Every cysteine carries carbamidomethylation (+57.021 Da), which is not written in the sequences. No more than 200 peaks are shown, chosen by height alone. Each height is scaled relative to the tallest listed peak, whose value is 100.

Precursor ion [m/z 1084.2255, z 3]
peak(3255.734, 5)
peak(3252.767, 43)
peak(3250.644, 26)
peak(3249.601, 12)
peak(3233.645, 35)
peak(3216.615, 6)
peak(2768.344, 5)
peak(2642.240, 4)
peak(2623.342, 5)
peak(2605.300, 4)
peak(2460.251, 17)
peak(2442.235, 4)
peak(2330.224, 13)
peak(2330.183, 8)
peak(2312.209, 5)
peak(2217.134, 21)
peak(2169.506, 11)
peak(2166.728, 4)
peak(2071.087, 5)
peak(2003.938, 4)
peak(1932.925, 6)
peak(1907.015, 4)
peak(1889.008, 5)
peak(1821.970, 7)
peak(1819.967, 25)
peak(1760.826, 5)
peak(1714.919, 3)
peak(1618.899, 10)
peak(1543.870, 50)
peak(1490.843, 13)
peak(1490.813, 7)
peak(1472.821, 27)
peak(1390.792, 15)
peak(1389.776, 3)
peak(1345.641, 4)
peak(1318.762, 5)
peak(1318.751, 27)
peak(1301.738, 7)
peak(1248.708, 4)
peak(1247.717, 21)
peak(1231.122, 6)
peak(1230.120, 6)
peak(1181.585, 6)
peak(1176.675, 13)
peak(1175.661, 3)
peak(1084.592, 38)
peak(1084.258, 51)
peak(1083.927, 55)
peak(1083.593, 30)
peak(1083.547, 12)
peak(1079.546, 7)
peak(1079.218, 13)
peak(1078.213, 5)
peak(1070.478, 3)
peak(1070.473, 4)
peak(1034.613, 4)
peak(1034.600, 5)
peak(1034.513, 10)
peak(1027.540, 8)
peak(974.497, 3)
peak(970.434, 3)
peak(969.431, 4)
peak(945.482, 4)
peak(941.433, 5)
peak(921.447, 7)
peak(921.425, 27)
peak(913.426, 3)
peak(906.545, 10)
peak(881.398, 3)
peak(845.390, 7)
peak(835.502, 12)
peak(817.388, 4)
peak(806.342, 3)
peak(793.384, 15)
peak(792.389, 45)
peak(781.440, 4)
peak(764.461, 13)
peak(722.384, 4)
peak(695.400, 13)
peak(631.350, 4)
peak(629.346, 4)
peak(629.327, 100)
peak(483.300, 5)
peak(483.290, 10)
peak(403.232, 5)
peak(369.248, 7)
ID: LAAINPALAAQAAAAATAGNSSYFIEYPEDIR
How sure: more likely than not, 65%
Other candidates: LAALNPALAAQAAAAATAGNSSYFIEYPEDIR (less likely, 30%)
Neutral mass: 3249.655 Da
Assignments for the first candidate:
m/z 403.232: y3
m/z 629.327: y5
m/z 792.389: y6
m/z 921.425: y7
m/z 1034.513: y8
m/z 1181.585: y9
m/z 845.390: y14(2+)
m/z 1760.826: y15
m/z 1932.925: y17
m/z 2003.938: y18
m/z 2768.344: y27
m/z 369.248: b4
m/z 483.290: b5
m/z 764.461: b8
m/z 835.502: b9
m/z 906.545: b10
m/z 1034.600: b11
m/z 1176.675: b13
m/z 1247.717: b14
m/z 1318.751: b15
m/z 1389.776: b16
m/z 1490.843: b17
m/z 1618.899: b19
m/z 1819.967: b21
m/z 1907.015: b22
m/z 2217.134: b24
m/z 2330.224: b25
m/z 1301.738: b15-NH3
m/z 1472.821: b17-H2O
m/z 1543.870: b18-H2O
m/z 1714.919: b20-H2O
m/z 1889.008: b22-H2O
m/z 2312.209: b25-H2O
m/z 2442.235: b26-NH3
m/z 2605.300: b27-NH3
m/z 1078.213: p-H2O(3+)
m/z 3250.644: p

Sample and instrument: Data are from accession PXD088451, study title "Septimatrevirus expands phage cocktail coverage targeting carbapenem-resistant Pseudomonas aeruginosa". Proteolytic enzyme: trypsin. The mass spectrometer was timsTOF HT.